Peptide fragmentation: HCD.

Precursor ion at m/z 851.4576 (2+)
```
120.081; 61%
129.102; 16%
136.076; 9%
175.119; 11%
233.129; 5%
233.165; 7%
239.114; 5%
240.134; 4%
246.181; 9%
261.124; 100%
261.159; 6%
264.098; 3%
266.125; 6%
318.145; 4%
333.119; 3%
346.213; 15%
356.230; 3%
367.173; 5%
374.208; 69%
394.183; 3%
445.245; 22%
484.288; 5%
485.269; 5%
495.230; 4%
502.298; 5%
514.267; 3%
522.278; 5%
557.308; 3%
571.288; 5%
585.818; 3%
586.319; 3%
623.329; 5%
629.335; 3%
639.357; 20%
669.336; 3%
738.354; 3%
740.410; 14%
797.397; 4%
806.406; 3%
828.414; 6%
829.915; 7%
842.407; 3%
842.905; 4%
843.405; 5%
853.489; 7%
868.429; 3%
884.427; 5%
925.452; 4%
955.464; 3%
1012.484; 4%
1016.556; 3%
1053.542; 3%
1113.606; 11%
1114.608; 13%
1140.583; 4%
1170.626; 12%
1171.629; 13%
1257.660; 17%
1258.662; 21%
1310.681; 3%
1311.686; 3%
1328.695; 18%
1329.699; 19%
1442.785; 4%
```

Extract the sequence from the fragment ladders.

Neutral mass 1700.901 Da (precursor m/z 851.4576, 2+).

y ladder, read from the C-terminal end, beginning with water plus a proton (19.018):
y2 246.181: +227.163 = possibly K + V (order not shown)
y4 502.298: +256.117 = maybe Q + Q
y5 639.357: +137.059 = H
y6 740.410: +101.053 = T
y7 853.489: +113.079 = L/I
y8 1016.556: +163.067 = Y
y9 1113.606: +97.050 = P
y10 1170.626: +57.020 = G
y11 1257.660: +87.034 = S
y12 1328.695: +71.035 = A
The gap from the last y ion to the whole peptide (MH+) is 373.21, which corresponds to a gap that this step does not resolve

The b series goes from the N-terminus, and its starting value is a proton (1.007):
b2 261.124: +260.117 = possibly L/I + M(+15.99), or P + Y (order not shown)
b3 374.208: +113.084 = L/I
b4 445.245: +71.037 = A

Result: [260.117 Da]LASGPYLTH[256.117 Da][227.163 Da], incomplete where a mass is shown. I and L are not distinguished.

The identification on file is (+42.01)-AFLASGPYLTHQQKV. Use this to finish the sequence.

The gap of 260.117 is (+42.01)-AF, calculated 260.116.
The gap of 256.117 is QQ, calculated 256.117.
The gap of 227.163 is KV, calculated 227.163.
Whole peptide: calculated 1700.889 Da, measured 1700.901.

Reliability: 0.99
Labelled peaks:
- 261.12: b2
- 374.21: b3
- 120.08: imm(F)
- 445.25: b4
- 1258.66: y11 iso1
- 639.36: y5
- 1329.70: y12 iso1
- 1328.70: y12
- 1257.66: y11
- 346.21: a3
- 740.41: y6
- 1171.63: y10 iso1
- 1114.61: y9 iso1
- 1170.63: y10
- 1113.61: y9
- 136.08: imm(Y)
- 246.18: y2
- 853.49: y7
- 233.17: int. FL-CO
- 266.13: int. HQ
- 261.16: int. FL
- 367.17: int. THQ
- 522.28: int. HQQK
- 239.11: int. TH
- 485.27: y4-NH3
- 571.29: b6-H2O
- 484.29: y4-H2O
- 233.13: a2
- 502.30: y4
- 318.15: int. GPY
- 495.23: int. THQQ
- 557.31: y9^2
- 394.18: int. HQQ
- 1311.69: y12-H2O iso1
- 356.23: y3-H2O
- 1016.56: y8
- 586.32: y10^2 iso1
- 514.27: b5-H2O
- 629.34: y11^2
- 585.82: y10^2
- 1310.68: y12-H2O